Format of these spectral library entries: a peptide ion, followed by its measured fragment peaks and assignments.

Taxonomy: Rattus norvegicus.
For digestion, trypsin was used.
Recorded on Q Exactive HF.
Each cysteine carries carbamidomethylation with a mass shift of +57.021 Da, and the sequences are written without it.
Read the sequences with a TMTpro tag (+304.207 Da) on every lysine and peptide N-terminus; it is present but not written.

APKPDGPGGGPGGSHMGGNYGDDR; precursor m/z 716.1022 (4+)
853.342: 100% y8
984.383: 72% y9
2861.387: 65% prec
110.071: 57% Imm-H
1117.685: 53% b5
290.146: 53% y2
1442.824: 46% b10
1744.708: 46% y19
905.605: 43% b3
2704.260: 42%
1740.951: 39% b14
2701.250: 34%
376.251: 31% b1
1121.442: 29% y10
175.119: 28% y1
1419.570: 26% y14
1850.015: 25% a15
1956.788: 24% y21
2486.143: 23% y23
1722.942: 23% b14-H2O
1174.707: 19% b6
1653.920: 19% b13
1878.011: 19% b15
1590.633: 19% y17
2686.248: 17%
1476.591: 16% y15
1385.803: 15% b9
1712.956: 15% a14
1687.685: 15% y18
2843.371: 13%
2329.018: 13%
2572.246: 13% b22
1596.901: 11% b12
742.441: 10% internal-PKPD
1860.000: 10% b15-H2O
957.550: 9%
2540.113: 9%
1208.473: 9% y11
1533.611: 9% y16
1832.005: 9%
1322.516: 9% y13
2549.142: 8%
1726.691: 8% y19-H2O
1328.781: 8% b8
530.362: 8% internal-PK
961.562: 7%
305.214: 7% tag ion
461.304: 7%
348.256: 6% a1
625.257: 6% y5
2237.138: 6% b19
462.192: 6% y4
745.470: 6%
230.170: 5%
2682.231: 5%
1938.774: 5% y21-H2O
1455.569: 5%
2412.110: 5%
2630.220: 5%
749.483: 5%
1265.480: 5%
2066.074: 5% b17
2468.128: 5% y23-H2O
877.610: 5% a3
ID confidence: secure, 99%

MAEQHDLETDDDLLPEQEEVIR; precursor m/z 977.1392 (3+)
999.510: 100% y8
1704.732: 72% b12
1016.478: 70% b6
1258.605: 28% b8
764.393: 25% b4
1129.562: 21% b7
1112.594: 19% y9
110.071: 16% Imm-H
1817.817: 16% b13
1686.720: 15% b12-H2O
1225.678: 14% y10
636.334: 13% b3
1671.806: 12% y14
901.452: 12% b5
1474.679: 11% b10
1589.706: 11% b11
1340.706: 9% y11
1455.728: 9% y12
773.415: 8% y6
1570.760: 8% y13
1789.822: 7% a13
1800.849: 6% y15
1341.642: 6% b9-H2O
175.119: 6% y1
1101.568: 5% a7
1359.653: 5% b9
873.456: 5% a5
2769.260: 4%
944.493: 4%
1799.801: 4% b13-H2O
253.093: 4% internal-HD
1230.610: 4% a8
1913.932: 4% y16
507.292: 4% b2
1929.899: 4%
516.314: 4% y4
1953.037: 4%
982.483: 3% y8-NH3
712.315: 3% internal-PEQEEV
999.452: 3% b6-NH3
436.255: 3% b1
736.398: 3% a4
1456.668: 3% b10-H2O
613.246: 3% internal-PEQEE
1782.837: 3% y15-H2O
645.356: 3% y5
1543.595: 3%
1771.811: 2%
387.271: 2% y3
1571.693: 2% b11-H2O
2028.958: 2% y17
355.161: 2% internal-PEQ
138.055: 2%
825.399: 2%
227.102: 2% internal-PE
653.360: 2%
856.344: 2%
941.349: 2%
499.737: 2% b6-H2O 2+
763.391: 2%
620.801: 2% b8-H2O 2+
1455.816: 2%
1098.469: 2%
484.204: 2% internal-PEQE
ID confidence: secure, 99%

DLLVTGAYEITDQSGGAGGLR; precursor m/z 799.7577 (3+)
646.409: 100% b3
1018.491: 96% y11
974.584: 94% b7
745.478: 85% b4
885.536: 77% b6-H2O
136.076: 61% Imm-Y
802.416: 50% y9
917.443: 49% y10
1131.575: 45% y12
674.358: 42% y8
903.547: 38% b6
828.514: 37% b5-H2O
587.326: 30% y7
1260.618: 29% y13
846.525: 28% b5
533.325: 27% b2
1266.690: 25% b9
293.113: 21% internal-YE
785.389: 17% y9-NH3
1137.647: 16% b8
1423.681: 14% y14
420.241: 11% b1
1000.473: 10% y11-H2O
175.119: 10% y1
402.246: 10% y4
530.305: 9% y6
1242.606: 8% y13-H2O
946.589: 8% a7
215.139: 7% internal-IT
230.113: 7% internal-TGA
784.406: 6% y9-H2O
1113.561: 5% y12-H2O
265.118: 5% internal-YE-CO
159.076: 5% internal-TG
618.414: 5% a3
183.113: 4%
473.283: 4% y5
1551.739: 4% y16
717.483: 4% a4
522.219: 4%
956.573: 4% b7-H2O
345.224: 4% y3
974.466: 4%
385.219: 4% y4-NH3
900.419: 4% y10-NH3
207.113: 3% internal-AY-CO
1379.774: 3% b10
235.107: 3% internal-AY
217.082: 3% internal-TD
1109.651: 3% a8
197.128: 3% internal-IT-H2O
645.406: 3%
1238.697: 3% a9
326.171: 2%
1652.786: 2% y17
1480.822: 2% b11
393.177: 2% internal-TGAY
141.066: 2% internal-TG-H2O
240.134: 2%
292.129: 2% internal-GAY
421.171: 2% internal-GAYE
187.144: 2% internal-IT-CO
1494.719: 2% y15
276.087: 2%
ID confidence: secure, 99%